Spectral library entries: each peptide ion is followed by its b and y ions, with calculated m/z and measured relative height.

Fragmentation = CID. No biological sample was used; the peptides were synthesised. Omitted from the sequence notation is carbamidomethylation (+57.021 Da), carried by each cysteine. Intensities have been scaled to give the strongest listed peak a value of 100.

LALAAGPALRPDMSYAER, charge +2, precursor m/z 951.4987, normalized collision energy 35
MZ=369.250 | y=1 | assignment=b4
MZ=375.199 | y=2 | assignment=y3
MZ=538.262 | y=2 | assignment=y4
MZ=594.361 | y=2 | assignment=b7
MZ=619.303 | y=1 | assignment=y10++
MZ=625.294 | y=5 | assignment=y5
MZ=665.398 | y=2 | assignment=b8
MZ=703.348 | y=5 | assignment=y12++
MZ=731.859 | y=5 | assignment=y13++
MZ=756.334 | y=100 | assignment=y6
MZ=767.378 | y=2 | assignment=y14++
MZ=778.482 | y=3 | assignment=b9
MZ=802.896 | y=4 | assignment=y15++
MZ=859.438 | y=5 | assignment=y16++
MZ=871.361 | y=2 | assignment=y7
MZ=894.957 | y=1 | assignment=y17++
MZ=934.583 | y=30 | assignment=b10
MZ=968.414 | y=23 | assignment=y8
MZ=1124.515 | y=1 | assignment=y9
MZ=1146.663 | y=99 | assignment=b12
MZ=1277.703 | y=4 | assignment=b13
MZ=1364.735 | y=3 | assignment=b14
MZ=1527.799 | y=3 | assignment=b15
MZ=1598.836 | y=3 | assignment=b16
MZ=1727.879 | y=19 | assignment=b17

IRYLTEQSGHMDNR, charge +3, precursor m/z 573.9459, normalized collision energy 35
MZ=175.119 | y=1 | assignment=y1
MZ=270.192 | y=2 | assignment=b2
MZ=289.162 | y=41 | assignment=y2
MZ=336.648 | y=4 | assignment=y5++
MZ=365.158 | y=3 | assignment=y6++
MZ=404.189 | y=4 | assignment=y3
MZ=408.674 | y=2 | assignment=y7++
MZ=472.704 | y=2 | assignment=y8++
MZ=496.264 | y=1 | assignment=b8++
MZ=524.775 | y=3 | assignment=b9++
MZ=535.229 | y=12 | assignment=y4
MZ=537.225 | y=2 | assignment=y9++
MZ=546.340 | y=6 | assignment=b4
MZ=593.304 | y=10 | assignment=b10++
MZ=644.291 | y=2 | assignment=y11++
MZ=647.388 | y=4 | assignment=b5
MZ=658.824 | y=4 | assignment=b11++
MZ=672.288 | y=6 | assignment=y5
MZ=716.338 | y=100 | assignment=b12++
MZ=725.823 | y=6 | assignment=y12++
MZ=729.310 | y=7 | assignment=y6
MZ=773.359 | y=3 | assignment=b13++
MZ=776.430 | y=12 | assignment=b6
MZ=816.342 | y=7 | assignment=y7
MZ=904.489 | y=5 | assignment=b7
MZ=991.521 | y=2 | assignment=b8
MZ=1048.542 | y=6 | assignment=b9

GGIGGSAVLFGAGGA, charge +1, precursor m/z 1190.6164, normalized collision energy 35
MZ=429.209 | y=2 | assignment=b6
MZ=479.225 | y=1 | assignment=y6
MZ=500.246 | y=2 | assignment=b7
MZ=592.309 | y=20 | assignment=y7
MZ=599.315 | y=8 | assignment=b8
MZ=691.377 | y=5 | assignment=y8
MZ=712.399 | y=19 | assignment=b9
MZ=762.414 | y=3 | assignment=y9
MZ=849.446 | y=2 | assignment=y10
MZ=859.467 | y=38 | assignment=b10
MZ=906.468 | y=3 | assignment=y11
MZ=916.489 | y=12 | assignment=b11
MZ=963.489 | y=14 | assignment=y12
MZ=987.526 | y=52 | assignment=b12
MZ=1044.547 | y=30 | assignment=b13
MZ=1076.573 | y=2 | assignment=y13
MZ=1101.569 | y=100 | assignment=b14
MZ=1133.595 | y=3 | assignment=y14

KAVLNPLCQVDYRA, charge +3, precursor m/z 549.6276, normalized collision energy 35
MZ=246.156 | y=3 | assignment=y2
MZ=299.208 | y=2 | assignment=b3
MZ=312.197 | y=23 | assignment=b6++
MZ=368.739 | y=20 | assignment=b7++
MZ=376.190 | y=8 | assignment=y6++
MZ=409.219 | y=18 | assignment=y3
MZ=412.292 | y=15 | assignment=b4
MZ=448.755 | y=45 | assignment=b8++
MZ=456.206 | y=29 | assignment=y7++
MZ=512.748 | y=46 | assignment=y8++
MZ=524.246 | y=100 | assignment=y4
MZ=526.335 | y=40 | assignment=b5
MZ=561.274 | y=32 | assignment=y9++
MZ=562.318 | y=65 | assignment=b10++
MZ=618.296 | y=11 | assignment=y10++
MZ=619.832 | y=23 | assignment=b11++
MZ=623.388 | y=47 | assignment=b6
MZ=674.838 | y=3 | assignment=y11++
MZ=701.363 | y=5 | assignment=b12++
MZ=724.372 | y=1 | assignment=y12++
MZ=736.472 | y=27 | assignment=b7
MZ=751.373 | y=35 | assignment=y6
MZ=759.890 | y=1 | assignment=y13++
MZ=779.414 | y=16 | assignment=b13++
MZ=896.502 | y=11 | assignment=b8
MZ=911.404 | y=30 | assignment=y7
MZ=1024.561 | y=5 | assignment=b9

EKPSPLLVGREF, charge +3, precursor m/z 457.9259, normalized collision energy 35
MZ=166.086 | y=1 | assignment=y1
MZ=258.145 | y=9 | assignment=b2
MZ=295.129 | y=1 | assignment=y2
MZ=304.164 | y=46 | assignment=y5++
MZ=326.687 | y=5 | assignment=b6++
MZ=360.706 | y=27 | assignment=y6++
MZ=383.229 | y=44 | assignment=b7++
MZ=417.248 | y=1 | assignment=y7++
MZ=432.763 | y=49 | assignment=b8++
MZ=442.230 | y=4 | assignment=b4
MZ=451.230 | y=3 | assignment=y3
MZ=508.251 | y=100 | assignment=y4
MZ=509.290 | y=29 | assignment=y9++
MZ=539.282 | y=3 | assignment=b5
MZ=557.816 | y=4 | assignment=y10++
MZ=603.846 | y=8 | assignment=b11++
MZ=607.320 | y=63 | assignment=y5
MZ=652.366 | y=12 | assignment=b6
MZ=720.404 | y=9 | assignment=y6
MZ=765.451 | y=15 | assignment=b7

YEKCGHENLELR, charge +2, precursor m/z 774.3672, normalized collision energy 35
MZ=288.203 | y=26 | assignment=y2
MZ=293.113 | y=3 | assignment=b2
MZ=417.246 | y=6 | assignment=y3
MZ=421.208 | y=2 | assignment=b3
MZ=455.741 | y=5 | assignment=y7++
MZ=484.251 | y=2 | assignment=y8++
MZ=530.330 | y=7 | assignment=y4
MZ=564.267 | y=18 | assignment=y9++
MZ=581.239 | y=20 | assignment=b4
MZ=628.314 | y=100 | assignment=y10++
MZ=638.260 | y=4 | assignment=b5
MZ=644.373 | y=27 | assignment=y5
MZ=687.311 | y=2 | assignment=b11++
MZ=692.836 | y=10 | assignment=y11++
MZ=904.362 | y=13 | assignment=b7
MZ=910.474 | y=22 | assignment=y7
MZ=967.496 | y=62 | assignment=y8
MZ=1018.405 | y=4 | assignment=b8
MZ=1127.526 | y=60 | assignment=y9
MZ=1131.489 | y=7 | assignment=b9
MZ=1255.621 | y=7 | assignment=y10
MZ=1260.531 | y=25 | assignment=b10
MZ=1373.615 | y=8 | assignment=b11

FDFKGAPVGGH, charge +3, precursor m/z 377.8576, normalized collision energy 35
MZ=156.077 | y=7 | assignment=y1
MZ=213.098 | y=2 | assignment=y2
MZ=233.624 | y=100 | assignment=y5++
MZ=263.103 | y=24 | assignment=b2
MZ=269.637 | y=2 | assignment=b4++
MZ=270.120 | y=39 | assignment=y3
MZ=333.666 | y=19 | assignment=b6++
MZ=361.701 | y=5 | assignment=y8++
MZ=369.188 | y=20 | assignment=y4
MZ=382.192 | y=8 | assignment=b7++
MZ=410.171 | y=2 | assignment=b3
MZ=431.727 | y=11 | assignment=b8++
MZ=435.235 | y=80 | assignment=y9++
MZ=460.237 | y=2 | assignment=b9++
MZ=466.241 | y=34 | assignment=y5
MZ=488.748 | y=2 | assignment=b10++
MZ=492.749 | y=70 | assignment=y10++
MZ=537.278 | y=2 | assignment=y6
MZ=538.266 | y=4 | assignment=b4
MZ=594.299 | y=8 | assignment=y7
MZ=595.287 | y=3 | assignment=b5
MZ=666.325 | y=33 | assignment=b6